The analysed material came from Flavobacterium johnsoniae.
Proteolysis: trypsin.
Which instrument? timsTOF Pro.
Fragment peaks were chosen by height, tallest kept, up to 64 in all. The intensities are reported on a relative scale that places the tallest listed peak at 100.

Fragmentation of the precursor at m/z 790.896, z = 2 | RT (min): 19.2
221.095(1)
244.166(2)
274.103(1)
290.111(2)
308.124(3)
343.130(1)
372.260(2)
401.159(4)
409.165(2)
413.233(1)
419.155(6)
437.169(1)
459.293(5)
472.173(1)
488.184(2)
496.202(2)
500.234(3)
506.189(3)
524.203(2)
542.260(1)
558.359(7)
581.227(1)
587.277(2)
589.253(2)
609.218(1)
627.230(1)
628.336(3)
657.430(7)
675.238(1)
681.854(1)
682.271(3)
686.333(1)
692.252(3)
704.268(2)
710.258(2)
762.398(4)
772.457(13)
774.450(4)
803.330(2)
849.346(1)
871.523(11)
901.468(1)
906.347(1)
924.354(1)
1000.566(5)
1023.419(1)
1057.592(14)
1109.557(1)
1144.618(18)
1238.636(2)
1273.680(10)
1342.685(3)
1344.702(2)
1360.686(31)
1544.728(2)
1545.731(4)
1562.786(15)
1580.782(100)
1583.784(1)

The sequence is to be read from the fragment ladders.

Since the precursor at m/z 790.896 has charge 2+, its neutral mass is 1579.777 Da.

y series from the C-terminal end, starting value H2O + H+ (19.018):
y2 244.166: +225.148 = perhaps K + P (order unknown)
y3 372.260: +128.094 = K
y4 459.293: +87.033 = S
y5 558.359: +99.066 = V
y6 657.430: +99.071 = V
y7 772.457: +115.027 = D
y8 871.523: +99.066 = V
y9 1000.566: +129.043 = E
y10 1057.592: +57.026 = G
y11 1144.618: +87.026 = S
y12 1273.680: +129.062 = E
Difference between MH+ and the last y ion: 307.10 = perhaps C(+57.02) + F (order unknown)

The b series goes from the N-terminus, and its starting value is a proton (1.007):
b2 221.095: +220.088 = perhaps G + Y (order unknown)
b3 308.124: +87.029 = S
b4 437.169: +129.045 = E
b5 524.203: +87.034 = S
b6 581.227: +57.024 = G
b7 710.258: +129.031 = E
b9 924.354: +214.096 = perhaps D + V (order unknown)
b10 1023.419: +99.065 = V

Together the steps give <220.088>SESGEVDVVSK<225.148>, with each open stretch written as its mass.

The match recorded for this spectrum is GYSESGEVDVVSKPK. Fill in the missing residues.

220.088 Da is GY, whose residues add up to 220.085.
225.148 Da is PK, whose residues add up to 225.148.
Total: 1579.773 Da calculated, 1579.777 Da from the precursor.

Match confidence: 99%
Marked peaks: 244.166 (y2 +PK); 372.260 (y3 +K); 459.293 (y4 +S); 558.359 (y5 +V); 657.430 (y6 +V); 772.457 (y7 +D); 871.523 (y8 +V); 1000.566 (y9 +E); 1057.592 (y10 +G); 1144.618 (y11 +S); 1273.680 (y12 +E); 1360.686 (y13 +S); 762.398 (y14^2 +Y); 221.095 (b2 +GY); 308.124 (b3 +S); 437.169 (b4 +E); 524.203 (b5 +S); 581.227 (b6 +G); 710.258 (b7 +E); 924.354 (b9 +VD); 1023.419 (b10 +V); 628.336 (y12-18^2); 1342.685 (y13-18); 290.111 (b3-18); 419.155 (b4-18); 506.189 (b5-18); 692.252 (b7-18); 906.347 (b9-18); 496.202 (a5); 682.271 (a7); 1580.782 (precursor); 274.103 (ESG internal)